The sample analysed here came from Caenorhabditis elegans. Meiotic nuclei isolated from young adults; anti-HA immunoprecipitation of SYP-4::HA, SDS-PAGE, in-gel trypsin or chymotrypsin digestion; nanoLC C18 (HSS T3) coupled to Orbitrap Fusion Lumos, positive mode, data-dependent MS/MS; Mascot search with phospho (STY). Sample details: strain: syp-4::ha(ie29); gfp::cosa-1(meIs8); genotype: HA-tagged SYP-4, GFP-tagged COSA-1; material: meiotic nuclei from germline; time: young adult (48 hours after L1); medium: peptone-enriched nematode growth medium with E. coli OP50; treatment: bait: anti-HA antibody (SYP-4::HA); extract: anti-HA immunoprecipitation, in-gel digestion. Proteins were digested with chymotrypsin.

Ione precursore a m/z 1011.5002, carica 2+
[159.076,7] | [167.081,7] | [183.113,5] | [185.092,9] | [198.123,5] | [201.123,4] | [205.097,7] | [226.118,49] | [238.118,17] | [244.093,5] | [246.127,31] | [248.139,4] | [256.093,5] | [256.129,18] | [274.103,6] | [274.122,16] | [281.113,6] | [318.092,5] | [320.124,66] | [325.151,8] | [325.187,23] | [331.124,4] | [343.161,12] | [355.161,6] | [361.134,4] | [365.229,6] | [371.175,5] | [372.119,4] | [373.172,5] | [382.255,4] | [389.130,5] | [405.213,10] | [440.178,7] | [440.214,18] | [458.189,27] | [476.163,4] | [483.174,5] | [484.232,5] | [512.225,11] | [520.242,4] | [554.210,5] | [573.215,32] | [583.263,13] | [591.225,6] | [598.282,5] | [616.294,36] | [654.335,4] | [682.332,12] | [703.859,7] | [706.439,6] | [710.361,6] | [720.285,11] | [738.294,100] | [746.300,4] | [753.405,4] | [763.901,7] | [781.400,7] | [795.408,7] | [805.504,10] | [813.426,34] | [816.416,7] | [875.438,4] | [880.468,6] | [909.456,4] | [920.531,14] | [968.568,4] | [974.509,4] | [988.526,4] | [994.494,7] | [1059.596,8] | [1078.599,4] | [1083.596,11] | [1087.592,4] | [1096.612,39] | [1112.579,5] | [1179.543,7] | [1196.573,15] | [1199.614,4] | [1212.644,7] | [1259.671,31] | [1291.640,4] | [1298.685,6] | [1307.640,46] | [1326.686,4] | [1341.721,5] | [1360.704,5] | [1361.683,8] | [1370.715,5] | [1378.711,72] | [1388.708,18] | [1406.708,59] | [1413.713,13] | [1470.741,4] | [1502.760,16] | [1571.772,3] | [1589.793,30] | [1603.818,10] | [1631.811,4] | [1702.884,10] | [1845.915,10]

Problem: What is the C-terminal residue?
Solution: The residue is threonine (T).

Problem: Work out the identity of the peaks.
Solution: y(6) = 616.294; y(10) = 1096.612; y(11) +Y = 1259.671; y(12) +E = 1388.708; y(13) +N = 1502.760; y(14) +S = 1589.793; y(14)(2+) = 795.408; y(15) +L = 1702.884; y(16)(2+) +D = 909.456; b(2) +FG = 205.097; b(3) +D = 320.124; b(5) +LS = 520.242; b(10) = 1179.543; b(11) +K = 1307.640; b(12) +V = 1406.708; b(12)(2+) = 703.859; b(14) +PQ = 1631.811; b(14)(2+) = 816.416; b(16) +VD = 1845.915; y(2)-H2O = 159.076; y(3)-H2O = 274.103; y(4)-H2O = 373.172; y(6)-H2O = 598.282; y(10)-H2O = 1078.599; y(12)-H2O = 1370.715; y(14)-H2O = 1571.772; b(7)-NH3 = 746.300; a(12) = 1378.711; a(14) = 1603.818; internal-VPQ = 325.187; internal-SNE = 331.124; internal-QVD = 343.161; internal-PRK = 382.255; internal-PQVD = 440.214; internal-PRKVPQ = 706.439

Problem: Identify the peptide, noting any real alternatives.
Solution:
1. FGDLSNEYPRKVPQVDGT, 99%

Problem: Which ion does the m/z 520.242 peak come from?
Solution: That's b(5) at m/z 520.242, in other words the first 5 residues (FGDLS), charge 1+.

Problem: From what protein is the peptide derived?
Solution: Cytochrome b-c1 complex subunit 1, mitochondrial (ucr-1, P98080), residues 239 to 256.

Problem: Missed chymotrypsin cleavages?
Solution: 2, namely after F1 and L4.